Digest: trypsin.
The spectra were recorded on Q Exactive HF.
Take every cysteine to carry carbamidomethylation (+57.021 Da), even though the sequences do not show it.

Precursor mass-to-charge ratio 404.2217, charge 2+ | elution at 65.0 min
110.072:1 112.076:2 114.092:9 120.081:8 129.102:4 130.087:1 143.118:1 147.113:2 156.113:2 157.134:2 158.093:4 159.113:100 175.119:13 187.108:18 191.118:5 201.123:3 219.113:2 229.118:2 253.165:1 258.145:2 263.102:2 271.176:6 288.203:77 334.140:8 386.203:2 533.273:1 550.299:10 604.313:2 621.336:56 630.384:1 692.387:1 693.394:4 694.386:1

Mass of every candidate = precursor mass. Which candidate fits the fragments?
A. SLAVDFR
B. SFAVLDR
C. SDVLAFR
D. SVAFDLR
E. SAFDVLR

D fits best.

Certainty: 98%
Fragment matches: 175.12 = y1, 288.20 = y2, 550.30 = y4, 621.34 = y5, 187.11 = b2, 258.15 = b3, 158.09 = y1-NH3, 271.18 = y2-NH3, 386.20 = y3-NH3, 533.27 = y4-NH3, 604.31 = y5-NH3, 159.11 = a2, 191.12 = int(AF-CO), 201.12 = int(DL-CO), 219.11 = int(AF), 229.12 = int(DL), 263.10 = int(FD), 334.14 = int(AFD), 120.08 = Imm-F